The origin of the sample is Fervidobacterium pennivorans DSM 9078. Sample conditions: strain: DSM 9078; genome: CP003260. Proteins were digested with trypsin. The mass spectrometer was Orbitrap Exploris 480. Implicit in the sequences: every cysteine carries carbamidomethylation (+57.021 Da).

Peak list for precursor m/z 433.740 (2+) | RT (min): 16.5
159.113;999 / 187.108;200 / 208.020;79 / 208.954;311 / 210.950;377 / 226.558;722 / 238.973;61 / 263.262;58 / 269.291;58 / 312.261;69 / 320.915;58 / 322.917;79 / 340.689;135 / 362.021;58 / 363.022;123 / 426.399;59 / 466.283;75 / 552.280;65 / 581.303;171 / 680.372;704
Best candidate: SVVDRYK - very likely, 95%
Molecular formula: C38H63N11O12
Calculated monoisotopic mass: 865.4658 Da
Cleavages seen: 3 of 6
Neutral mass: 865.465 Da
Residues the ladder does not order: S1-V2, R5-K7
Fragment ions:
ion	m/z
y3 +RYK	466.283
y4 +D	581.303
y5 +V	680.372
y5^2+	340.689
b2 +SV	187.108
a2	159.113